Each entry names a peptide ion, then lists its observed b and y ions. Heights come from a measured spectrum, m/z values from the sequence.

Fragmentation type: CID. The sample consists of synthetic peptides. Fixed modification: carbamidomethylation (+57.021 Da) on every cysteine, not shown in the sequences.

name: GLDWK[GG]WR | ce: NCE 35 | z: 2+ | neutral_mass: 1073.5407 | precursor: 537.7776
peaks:
171.113 <9%>(b2) 175.119 <10%>(y1) 286.140 <31%>(b3) 361.198 <89%>(y2) 395.211 <30%>(y4^2)
452.725 <100%>(y5^2) 472.219 <15%>(b4) 509.267 <21%>(y6^2) 603.336 <78%>(y3) 714.357 <45%>(b5)
789.415 <42%>(y4) 900.436 <17%>(b6) 904.442 <47%>(y5)

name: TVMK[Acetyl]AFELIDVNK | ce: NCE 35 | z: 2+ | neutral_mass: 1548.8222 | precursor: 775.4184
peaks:
261.156 <14%>(y2) 332.164 <3%>(b3) 360.224 <11%>(y3) 475.251 <94%>(y4) 502.269 <17%>(b4)
538.296 <1%>(b9^2) 573.307 <18%>(b5) 588.335 <33%>(y5) 609.840 <7%>(y10^2) 645.344 <2%>(b11^2)
675.360 <100%>(y11^2) 701.419 <29%>(y6) 702.366 <17%>(b12^2) 720.375 <13%>(b6) 724.895 <3%>(y12^2)
830.462 <31%>(y7) 849.417 <15%>(b7) 962.502 <27%>(b8) 977.530 <63%>(y8) 1048.567 <72%>(y9)
1075.586 <57%>(b9) 1190.613 <15%>(b10) 1218.673 <23%>(y10) 1289.681 <25%>(b11) 1349.713 <18%>(y11)
1403.724 <7%>(b12)

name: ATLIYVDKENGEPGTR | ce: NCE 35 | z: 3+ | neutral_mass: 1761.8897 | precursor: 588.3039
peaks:
215.624 <9%>(y4^2) 286.176 <8%>(b3) 333.188 <3%>(y3) 365.678 <2%>(y7^2) 399.260 <21%>(b4)
430.241 <81%>(y4) 494.246 <7%>(y9^2) 517.282 <7%>(b9^2) 551.760 <11%>(y10^2) 559.283 <4%>(y5)
562.324 <14%>(b5) 574.303 <7%>(b10^2) 601.294 <23%>(y11^2) 602.814 <5%>(b11^2) 616.305 <8%>(y6)
661.392 <8%>(b6) 667.335 <82%>(b12^2) 682.826 <100%>(y12^2) 730.348 <13%>(y7) 739.368 <61%>(y13^2)
744.372 <1%>(b14^2) 776.419 <3%>(b7) 795.910 <39%>(y14^2) 859.390 <1%>(y8) 904.514 <2%>(b8)
1033.556 <3%>(b9) 1333.663 <3%>(b12)